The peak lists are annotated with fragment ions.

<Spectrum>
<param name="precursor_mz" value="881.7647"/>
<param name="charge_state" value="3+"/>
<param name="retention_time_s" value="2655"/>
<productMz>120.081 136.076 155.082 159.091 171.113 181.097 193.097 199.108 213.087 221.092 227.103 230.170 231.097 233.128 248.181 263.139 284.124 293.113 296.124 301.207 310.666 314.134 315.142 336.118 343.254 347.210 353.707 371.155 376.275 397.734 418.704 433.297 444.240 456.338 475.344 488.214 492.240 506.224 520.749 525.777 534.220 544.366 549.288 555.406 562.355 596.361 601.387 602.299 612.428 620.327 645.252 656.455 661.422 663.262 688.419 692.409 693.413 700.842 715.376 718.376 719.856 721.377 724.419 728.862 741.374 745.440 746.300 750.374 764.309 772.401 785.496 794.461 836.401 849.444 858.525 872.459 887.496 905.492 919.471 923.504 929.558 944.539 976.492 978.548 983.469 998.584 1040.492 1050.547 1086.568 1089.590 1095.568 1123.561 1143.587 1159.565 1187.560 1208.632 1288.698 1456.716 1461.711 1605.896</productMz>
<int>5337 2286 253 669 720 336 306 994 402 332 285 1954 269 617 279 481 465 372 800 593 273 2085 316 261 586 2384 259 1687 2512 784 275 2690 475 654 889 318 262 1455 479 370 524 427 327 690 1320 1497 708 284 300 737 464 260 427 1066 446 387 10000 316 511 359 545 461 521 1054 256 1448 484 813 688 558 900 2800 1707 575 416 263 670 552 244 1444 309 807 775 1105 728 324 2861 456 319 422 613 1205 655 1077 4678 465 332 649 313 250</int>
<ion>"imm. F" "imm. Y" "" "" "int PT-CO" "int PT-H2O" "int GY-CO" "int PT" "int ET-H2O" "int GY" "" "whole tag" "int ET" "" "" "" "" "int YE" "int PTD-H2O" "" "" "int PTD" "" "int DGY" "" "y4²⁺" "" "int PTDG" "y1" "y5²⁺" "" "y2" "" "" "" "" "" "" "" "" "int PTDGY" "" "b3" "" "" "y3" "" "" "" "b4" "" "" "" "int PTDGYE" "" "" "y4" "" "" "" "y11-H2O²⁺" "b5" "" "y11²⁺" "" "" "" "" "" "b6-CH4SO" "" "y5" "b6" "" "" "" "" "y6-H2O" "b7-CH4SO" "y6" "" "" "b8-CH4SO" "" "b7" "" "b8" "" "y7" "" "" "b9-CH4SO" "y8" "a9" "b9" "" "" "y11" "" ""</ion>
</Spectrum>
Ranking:
1) [+229.1629]-TM[+15.9949]AATDFGFPTDGYETPYGK[+229.1629] (confidence 0.99)
Mods: a TMT 6/10/11-plex tag on the N-terminus, oxidation on M2 and a TMT 6/10/11-plex tag on K20
Calculated monoisotopic mass: 2642.2616 Da
Error: +4.0 ppm
Matched intensity: 68%
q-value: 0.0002
Precursor neutral mass: 2642.272 Da
Stretches of unproven order: T1-A3, P10-D12

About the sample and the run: Source organism: Oceanidesulfovibrio marinus. Sample conditions: run type: fraction series; strain: CS1; material: cells. The proteins were cleaved with trypsin. The instrument was Q Exactive Plus, and the fragmentation method was HCD.